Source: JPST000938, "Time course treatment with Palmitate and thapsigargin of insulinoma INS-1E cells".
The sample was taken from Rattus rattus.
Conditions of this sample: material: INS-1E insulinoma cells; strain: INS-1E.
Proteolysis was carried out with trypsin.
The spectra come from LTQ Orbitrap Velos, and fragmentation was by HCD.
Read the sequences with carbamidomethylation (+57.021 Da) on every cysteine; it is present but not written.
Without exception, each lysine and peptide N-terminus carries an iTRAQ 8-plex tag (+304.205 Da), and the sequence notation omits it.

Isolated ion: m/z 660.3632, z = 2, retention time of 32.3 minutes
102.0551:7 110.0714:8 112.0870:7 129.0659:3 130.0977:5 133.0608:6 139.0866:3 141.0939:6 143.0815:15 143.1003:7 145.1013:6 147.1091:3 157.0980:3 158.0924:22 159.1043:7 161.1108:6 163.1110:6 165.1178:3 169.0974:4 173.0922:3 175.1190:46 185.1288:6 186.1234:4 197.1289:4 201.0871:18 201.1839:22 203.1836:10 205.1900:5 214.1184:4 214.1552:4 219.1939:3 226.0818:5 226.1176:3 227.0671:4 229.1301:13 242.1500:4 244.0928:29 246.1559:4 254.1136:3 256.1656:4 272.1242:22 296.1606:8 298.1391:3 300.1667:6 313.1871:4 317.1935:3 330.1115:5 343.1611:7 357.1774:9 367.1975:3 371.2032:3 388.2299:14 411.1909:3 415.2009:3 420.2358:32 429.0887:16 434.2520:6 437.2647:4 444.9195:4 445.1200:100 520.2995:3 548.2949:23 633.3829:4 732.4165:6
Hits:
1. DQLAAEAAAR | confident
Mods: only the fixed ones
Molecular formula: C48[13C]7H94N17[15N]O19
Calculated monoisotopic mass: 1318.7148 Da
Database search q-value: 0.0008
Neutral mass: 1318.712 Da
Residues whose order the peaks leave open: L3-A4, A5-E6
Labelled peaks:
175.1190,y1
420.2358,b1
548.2949,b2
158.0924,y1-NH3
272.1242,internal AAE
388.2299,y4
229.1301,y2-NH3
112.0870,imm. R-NH3
102.0551,imm. E
343.1611,internal AAEA
732.4165,b4
300.1667,y3-NH3
633.3829,a3
246.1559,y2
313.1871,internal QLA
214.1184,internal AAA
256.1656,internal LAA
254.1136,internal AAE-H2O
520.2995,a2
317.1935,y3
371.2032,y4-NH3